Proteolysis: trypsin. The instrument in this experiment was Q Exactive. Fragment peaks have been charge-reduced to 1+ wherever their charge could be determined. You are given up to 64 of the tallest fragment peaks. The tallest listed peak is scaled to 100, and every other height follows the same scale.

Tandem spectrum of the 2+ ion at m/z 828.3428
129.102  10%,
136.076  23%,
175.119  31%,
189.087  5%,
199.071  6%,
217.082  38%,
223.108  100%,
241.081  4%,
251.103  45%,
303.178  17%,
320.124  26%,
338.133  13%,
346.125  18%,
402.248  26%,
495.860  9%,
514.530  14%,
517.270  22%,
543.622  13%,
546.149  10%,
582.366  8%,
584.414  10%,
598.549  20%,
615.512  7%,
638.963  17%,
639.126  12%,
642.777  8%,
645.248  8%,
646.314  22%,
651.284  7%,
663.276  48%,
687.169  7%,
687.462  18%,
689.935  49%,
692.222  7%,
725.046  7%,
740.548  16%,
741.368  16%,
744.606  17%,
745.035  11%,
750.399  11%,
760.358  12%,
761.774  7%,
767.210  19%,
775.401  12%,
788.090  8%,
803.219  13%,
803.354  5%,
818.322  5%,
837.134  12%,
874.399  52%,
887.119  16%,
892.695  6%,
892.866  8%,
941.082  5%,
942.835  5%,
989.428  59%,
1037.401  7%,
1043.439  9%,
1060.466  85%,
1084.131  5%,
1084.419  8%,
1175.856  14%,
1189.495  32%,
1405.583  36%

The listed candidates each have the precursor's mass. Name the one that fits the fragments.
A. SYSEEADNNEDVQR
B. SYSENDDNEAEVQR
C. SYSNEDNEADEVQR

A, SYSEEADNNEDVQR. Matched b and y ions by option: 13 for A, 7 for B and 7 for C.

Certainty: firm, 99%
Ions assigned: 136.076 Y immonium; 175.119 y1; 189.087 int(SE-CO); 199.071 int(SE-H2O); 217.082 int(SE); 223.108 a2; 251.103 b2; 303.178 y2; 320.124 b3-H2O; 338.133 b3; 346.125 int(SEE); 402.248 y3; 517.270 y4; 646.314 y5; 760.358 y6; 874.399 y7; 989.428 y8; 1043.439 y9-NH3; 1060.466 y9; 1189.495 y10; 1405.583 y12